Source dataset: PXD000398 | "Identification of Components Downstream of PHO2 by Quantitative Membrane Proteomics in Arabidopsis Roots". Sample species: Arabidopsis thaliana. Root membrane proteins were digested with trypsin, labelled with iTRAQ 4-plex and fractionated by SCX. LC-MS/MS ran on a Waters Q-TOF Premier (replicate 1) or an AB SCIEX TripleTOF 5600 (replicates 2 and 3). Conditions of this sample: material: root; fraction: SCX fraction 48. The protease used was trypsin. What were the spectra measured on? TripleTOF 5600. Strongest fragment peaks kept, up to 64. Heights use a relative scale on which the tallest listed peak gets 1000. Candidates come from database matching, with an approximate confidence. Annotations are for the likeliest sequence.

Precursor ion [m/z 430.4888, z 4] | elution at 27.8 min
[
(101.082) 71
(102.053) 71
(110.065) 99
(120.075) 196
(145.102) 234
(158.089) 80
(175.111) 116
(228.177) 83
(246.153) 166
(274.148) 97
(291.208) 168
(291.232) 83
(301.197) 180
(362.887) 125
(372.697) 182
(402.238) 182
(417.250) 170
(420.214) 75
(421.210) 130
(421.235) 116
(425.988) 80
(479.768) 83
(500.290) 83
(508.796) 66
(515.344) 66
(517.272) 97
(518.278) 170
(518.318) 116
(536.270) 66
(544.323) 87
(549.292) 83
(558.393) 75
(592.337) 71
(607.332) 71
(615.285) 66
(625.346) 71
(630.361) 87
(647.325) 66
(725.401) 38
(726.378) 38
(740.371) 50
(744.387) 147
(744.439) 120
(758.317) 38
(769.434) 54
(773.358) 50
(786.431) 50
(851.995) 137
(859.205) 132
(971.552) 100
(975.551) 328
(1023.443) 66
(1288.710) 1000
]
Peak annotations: 417.250 [y(3)]; 647.325 [y(5)]; 744.387 [y(6)]; 372.697 [y(6)^2]; 508.796 [y(7)^2]; 544.323 [y(8)^2]; 274.148 [b(1)]; 518.278 [b(3)]; 975.551 [b(6)]; 158.089 [y(1)-17]; 500.290 [y(4)-18]; 726.378 [y(6)-18]; 592.337 [y(9)-18^2]; 615.285 [b(4)-17]; 479.768 [b(6)-17^2]; 246.153 [a(1)]; 425.988 [parent-18^4]
Shortlist: {"[iTRAQ4plex]-EFPNAK[iTRAQ4plex]PETLER": "99%"}
Calculated monoisotopic mass: 1717.9243 Da | Mass error: +1.1 ppm | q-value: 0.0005 | Order taken from the database: F2-P3, E8-T9, L10-R12